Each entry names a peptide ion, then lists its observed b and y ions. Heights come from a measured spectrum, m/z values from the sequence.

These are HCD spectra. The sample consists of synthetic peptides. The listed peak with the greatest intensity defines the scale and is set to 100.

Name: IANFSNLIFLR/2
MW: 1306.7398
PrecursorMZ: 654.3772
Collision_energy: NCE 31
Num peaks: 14
175.119 49 y_1
185.128 40 b_2
288.203 12 y_2
299.171 31 b_3
435.271 44 y_3
446.240 6 b_4
548.355 37 y_4
562.317 5 y_9²⁺
661.440 17 y_5
775.482 35 y_6
862.515 100 y_7
1009.583 46 y_8
1123.626 58 y_9
1194.663 30 y_10

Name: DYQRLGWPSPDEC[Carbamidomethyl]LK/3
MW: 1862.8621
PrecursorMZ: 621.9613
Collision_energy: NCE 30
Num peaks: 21
147.113 10 y_1
260.197 4 y_2
279.098 4 b_2
381.179 29 y_6²⁺
420.228 9 y_3
424.695 2 y_7²⁺
460.225 8 b_7²⁺
473.221 32 y_8²⁺
508.751 6 b_8²⁺
549.270 16 y_4
563.257 9 b_4
664.297 10 y_5
676.341 9 b_5
729.364 4 y_12²⁺
733.363 43 b_6
761.350 100 y_6
793.393 11 y_13²⁺
848.382 29 y_7
919.442 87 b_7
945.435 49 y_8
1103.527 5 b_9

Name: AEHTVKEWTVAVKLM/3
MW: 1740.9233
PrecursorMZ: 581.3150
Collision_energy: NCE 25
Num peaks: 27
150.058 50 y_1
201.087 7 b_2
263.142 53 y_2
338.146 2 b_3
391.237 2 y_3
398.203 1 b_7²⁺
439.194 1 b_4
490.306 100 y_4
491.243 10 b_8²⁺
538.262 10 b_5
538.794 2 y_9²⁺
541.767 15 b_9²⁺
561.343 9 y_5
591.301 2 b_10²⁺
626.820 2 b_11²⁺
660.411 3 y_6
666.357 65 b_6
676.354 2 b_12²⁺
702.900 2 y_12²⁺
761.459 3 y_7
771.429 3 y_13²⁺
795.400 2 b_7
796.943 2 b_14²⁺
947.538 7 y_8
981.479 27 b_8
1076.581 1 y_9
1082.526 26 b_9

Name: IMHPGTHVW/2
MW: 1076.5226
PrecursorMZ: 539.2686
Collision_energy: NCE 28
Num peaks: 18
205.097 39 y_1
245.132 6 b_2
304.166 19 y_2
348.677 5 y_6²⁺
382.191 73 b_3
387.689 45 b_7²⁺
417.206 68 y_7²⁺
437.224 31 b_8²⁺
441.224 4 y_3
482.727 11 y_8²⁺
542.272 1 y_4
599.294 7 y_5
637.313 5 b_6
696.346 100 y_6
774.372 41 b_7
833.405 20 y_7
873.440 18 b_8
964.446 3 y_8

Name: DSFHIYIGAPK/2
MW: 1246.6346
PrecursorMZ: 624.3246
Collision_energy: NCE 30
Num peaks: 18
147.113 8 y_1
203.066 4 b_2
244.166 100 y_2
315.203 8 y_3
372.224 16 y_4
449.761 58 y_8²⁺
485.308 9 y_5
487.194 48 b_4
523.295 21 y_9²⁺
566.811 15 y_10²⁺
600.278 36 b_5
648.372 41 y_6
761.456 41 y_7
763.341 20 b_6
876.425 11 b_7
898.515 19 y_8
933.446 17 b_8
1004.484 26 b_9

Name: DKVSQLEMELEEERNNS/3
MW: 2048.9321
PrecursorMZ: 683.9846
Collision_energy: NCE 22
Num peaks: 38
106.050 18 y_1
220.093 11 y_2
244.129 20 b_2
279.648 3 b_5²⁺
334.136 10 y_3
336.190 5 b_6²⁺
343.198 16 b_3
374.665 9 y_6²⁺
400.711 21 b_7²⁺
430.230 9 b_4
439.186 12 y_7²⁺
466.231 15 b_8²⁺
490.237 34 y_4
495.728 28 y_8²⁺
530.753 74 b_9²⁺
558.288 25 b_5
560.249 9 y_9²⁺
587.295 51 b_10²⁺
619.279 53 y_5
625.770 9 y_10²⁺
651.816 52 b_11²⁺
671.372 37 b_6
690.291 5 y_11²⁺
716.337 22 b_12²⁺
748.322 92 y_6
780.859 9 b_13²⁺
800.415 67 b_7
858.909 37 b_14²⁺
877.365 100 y_7
915.931 44 b_15²⁺
931.455 31 b_8
972.952 35 b_16²⁺
990.449 33 y_8
1060.498 77 b_9
1119.491 10 y_9
1173.582 25 b_10
1250.532 6 y_10
1302.625 7 b_11

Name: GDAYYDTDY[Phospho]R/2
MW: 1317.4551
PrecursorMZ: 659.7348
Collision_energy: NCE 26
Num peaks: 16
173.056 3 b_2
175.119 3 y_1
244.093 37 b_3
407.156 15 b_4
418.149 17 y_2
456.660 4 y_6²⁺
533.176 7 y_3
538.192 12 y_7²⁺
570.219 6 b_5
573.711 3 y_8²⁺
634.223 21 y_4
685.246 3 b_6
749.250 68 y_5
912.313 100 y_6
1075.377 20 y_7
1146.414 3 y_8

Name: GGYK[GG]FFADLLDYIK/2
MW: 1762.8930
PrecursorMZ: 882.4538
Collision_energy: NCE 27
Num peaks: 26
147.113 11 y_1
260.197 10 y_2
278.114 3 b_3
423.260 14 y_3
520.251 56 b_4
538.287 17 y_4
651.371 10 y_5
667.320 40 b_5
743.901 41 y_11²⁺
752.859 3 b_12²⁺
764.455 13 y_6
814.388 24 b_6
825.432 54 y_12²⁺
853.943 16 y_13²⁺
879.482 24 y_7
885.425 14 b_7
950.519 44 y_8
1000.452 5 b_8
1097.588 81 y_9
1113.536 10 b_9
1226.620 11 b_10
1244.656 100 y_10
1341.647 10 b_11
1486.794 5 y_11
1504.711 6 b_12
1617.795 6 b_13